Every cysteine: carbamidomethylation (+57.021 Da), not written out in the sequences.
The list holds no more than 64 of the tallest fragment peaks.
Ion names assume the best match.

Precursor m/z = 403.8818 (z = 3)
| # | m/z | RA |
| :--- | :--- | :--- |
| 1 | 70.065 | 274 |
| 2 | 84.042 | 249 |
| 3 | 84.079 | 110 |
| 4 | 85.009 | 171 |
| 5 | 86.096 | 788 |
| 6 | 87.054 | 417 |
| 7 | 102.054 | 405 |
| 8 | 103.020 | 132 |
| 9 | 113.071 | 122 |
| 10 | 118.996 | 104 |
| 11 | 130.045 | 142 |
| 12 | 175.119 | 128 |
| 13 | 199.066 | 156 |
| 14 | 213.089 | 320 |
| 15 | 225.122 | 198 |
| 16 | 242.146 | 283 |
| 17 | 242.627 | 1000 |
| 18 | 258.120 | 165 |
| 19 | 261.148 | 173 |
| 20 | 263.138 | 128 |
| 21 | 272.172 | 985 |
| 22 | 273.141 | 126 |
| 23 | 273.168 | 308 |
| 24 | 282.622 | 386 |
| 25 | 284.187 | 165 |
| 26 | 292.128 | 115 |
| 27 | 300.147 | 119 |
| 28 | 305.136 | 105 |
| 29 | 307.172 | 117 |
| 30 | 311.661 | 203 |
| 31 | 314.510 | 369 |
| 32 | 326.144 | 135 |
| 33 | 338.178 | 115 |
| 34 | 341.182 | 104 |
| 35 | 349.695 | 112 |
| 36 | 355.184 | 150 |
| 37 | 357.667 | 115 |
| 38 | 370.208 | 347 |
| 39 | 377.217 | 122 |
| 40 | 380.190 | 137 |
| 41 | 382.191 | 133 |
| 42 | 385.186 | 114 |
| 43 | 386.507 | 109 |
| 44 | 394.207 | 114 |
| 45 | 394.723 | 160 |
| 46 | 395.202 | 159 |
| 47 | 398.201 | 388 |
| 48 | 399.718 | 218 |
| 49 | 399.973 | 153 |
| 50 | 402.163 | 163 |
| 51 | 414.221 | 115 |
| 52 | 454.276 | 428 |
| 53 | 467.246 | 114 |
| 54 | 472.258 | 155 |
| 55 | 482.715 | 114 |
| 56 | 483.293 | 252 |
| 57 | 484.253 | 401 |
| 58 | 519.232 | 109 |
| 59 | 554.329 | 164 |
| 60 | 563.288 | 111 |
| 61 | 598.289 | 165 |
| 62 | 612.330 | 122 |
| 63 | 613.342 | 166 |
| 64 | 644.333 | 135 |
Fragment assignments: y1 +R 175.119, y2 +P 272.172, y4 +PD 484.253, y4++ 242.627, y5 +N 598.289, b2 +LQ 242.146, b3 +Q 370.208, b4 +L 483.293, b5 +E 612.330, b2-NH3 225.122, precursor-NH3+++ 398.201, Imm-P 70.065, Imm-L/I 86.096, Imm-N 87.054, Imm-E 102.054
Best hit: LQQLENPDPR 0.99
Matched intensity: 44% | Backbone bonds with an ion: 7 of 9 | From protein: mitochondrial processing peptidase (L484_021009, W9QID6) | Observed mass: 1208.624 Da

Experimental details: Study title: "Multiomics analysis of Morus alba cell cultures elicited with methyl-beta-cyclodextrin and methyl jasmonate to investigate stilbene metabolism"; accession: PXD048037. The sample comes from Morus alba. Morus alba cell suspension cultures were elicited with methyl-beta-cyclodextrin plus methyl jasmonate to study stilbene biosynthesis. Elicited and control cultures were sampled over a time course, and label-free proteomics was run at 24, 48 and 72 hours alongside RNA-seq used to reannotate the genome. Experimental condition: material: suspension culture cells; extract: total protein, phenol extraction, tryptic digest. Proteins were subjected to digestion with trypsin. The mass spectrometer used was 6550 iFunnel Q-TOF LC/MS, with CID as the fragmentation method.